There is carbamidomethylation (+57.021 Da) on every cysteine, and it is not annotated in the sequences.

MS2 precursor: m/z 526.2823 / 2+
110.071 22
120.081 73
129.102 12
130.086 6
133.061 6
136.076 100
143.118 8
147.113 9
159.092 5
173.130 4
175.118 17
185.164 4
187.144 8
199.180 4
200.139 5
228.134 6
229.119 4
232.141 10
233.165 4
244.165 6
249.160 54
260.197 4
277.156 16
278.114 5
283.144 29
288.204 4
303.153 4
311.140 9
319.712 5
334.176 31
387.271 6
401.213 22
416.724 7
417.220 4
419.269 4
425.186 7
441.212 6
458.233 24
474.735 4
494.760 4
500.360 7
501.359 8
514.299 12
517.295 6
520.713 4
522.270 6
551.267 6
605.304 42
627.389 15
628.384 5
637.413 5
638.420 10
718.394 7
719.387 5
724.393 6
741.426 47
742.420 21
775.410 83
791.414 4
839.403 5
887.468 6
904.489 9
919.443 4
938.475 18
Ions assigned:
y1	175.118
y2	232.141
y4	458.233
y5	605.304
y5++	303.153
y6	718.394
y7	775.410
y8	938.475
b2	277.156
b3	334.176
y4-NH3	441.212
a2	249.160
imm F	120.081
imm Y	136.076
Suggested sequence: LYGIFPEGR (0.98)
Formula: C50H74N12O13
Calculated monoisotopic mass: 1050.5498 Da
Observed mass: 1050.550 Da
Order not shown by the fragments: P6-E7
Further peaks fit a co-eluting peptide: FYNLLPER, 2+, precursor 526.28. Ions: b2 311.140, y3 401.213, y4 514.299, y6 741.426, y7 904.489

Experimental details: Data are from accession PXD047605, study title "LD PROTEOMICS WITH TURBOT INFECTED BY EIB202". Species: Scophthalmus maximus. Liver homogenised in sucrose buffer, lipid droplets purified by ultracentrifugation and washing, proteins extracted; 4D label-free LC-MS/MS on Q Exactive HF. Experimental condition: material: liver lipid droplets; time: 48 hours post-injection; treatment: PBS injection (control). Enzymatic digestion was performed using trypsin. Instrument = Q Exactive HF; fragmentation = HCD.